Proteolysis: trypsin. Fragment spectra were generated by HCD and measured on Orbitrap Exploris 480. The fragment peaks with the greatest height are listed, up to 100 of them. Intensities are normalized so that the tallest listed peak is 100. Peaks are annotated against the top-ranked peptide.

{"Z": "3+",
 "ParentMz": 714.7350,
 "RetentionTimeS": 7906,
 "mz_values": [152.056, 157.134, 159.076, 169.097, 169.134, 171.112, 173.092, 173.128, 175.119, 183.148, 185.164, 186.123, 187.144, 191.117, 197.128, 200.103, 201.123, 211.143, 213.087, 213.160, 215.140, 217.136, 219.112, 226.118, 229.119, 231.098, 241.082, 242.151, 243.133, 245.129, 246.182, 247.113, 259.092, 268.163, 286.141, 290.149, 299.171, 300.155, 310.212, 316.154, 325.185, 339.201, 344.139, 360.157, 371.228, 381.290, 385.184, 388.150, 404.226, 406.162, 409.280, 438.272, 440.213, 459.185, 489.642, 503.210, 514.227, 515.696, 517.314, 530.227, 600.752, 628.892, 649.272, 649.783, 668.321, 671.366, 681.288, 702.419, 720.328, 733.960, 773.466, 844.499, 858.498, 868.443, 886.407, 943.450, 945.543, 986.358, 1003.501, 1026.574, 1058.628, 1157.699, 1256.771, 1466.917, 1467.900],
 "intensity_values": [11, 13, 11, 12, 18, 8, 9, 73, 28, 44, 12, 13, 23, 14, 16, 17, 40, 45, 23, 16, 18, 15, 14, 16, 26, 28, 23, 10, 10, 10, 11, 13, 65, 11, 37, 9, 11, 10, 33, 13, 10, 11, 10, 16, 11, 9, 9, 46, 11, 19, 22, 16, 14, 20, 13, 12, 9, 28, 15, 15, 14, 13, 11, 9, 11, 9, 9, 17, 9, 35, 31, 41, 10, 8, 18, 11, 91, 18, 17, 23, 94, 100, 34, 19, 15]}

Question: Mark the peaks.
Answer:
175.119: y1 +R
404.226: y4 +GAT
517.314: y5 +L
702.419: y6 +K[Carbamidomethyl]
773.466: y7 +A
844.499: y8 +A
945.543: y9 +T
1058.628: y10 +L
1157.699: y11 +V
1256.771: y12 +V
628.892: y12^2
1466.917: y14 +PL
733.960: y14^2
259.092: b2 +EE
406.162: b3 +F
241.082: b2-H2O
388.150: b3-H2O
459.185: b4-H2O
530.227: b5-H2O
231.098: a2
169.097: int AP
171.112: int LG
173.092: int TA
183.148: int PL-CO
185.164: int LV-CO
187.144: int LT-CO
191.117: int FA-CO
197.128: int LT-H2O
200.103: int AAG
211.143: int PL
213.160: int LV
215.140: int LT
219.112: int FA
226.118: int GAP
242.151: int LGA
290.149: int FAA
310.212: int PLV
339.201: int GAPL
409.280: int PLVV

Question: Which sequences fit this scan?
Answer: EEFAAGAPLVVLTAAK[Carbamidomethyl]LGATR
How sure: probable
Other candidates: none in contention

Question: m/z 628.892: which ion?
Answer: For m/z 628.892, the assignment is y12^2: the last 12 residues (VVLTAAKLGATR), charge 2+.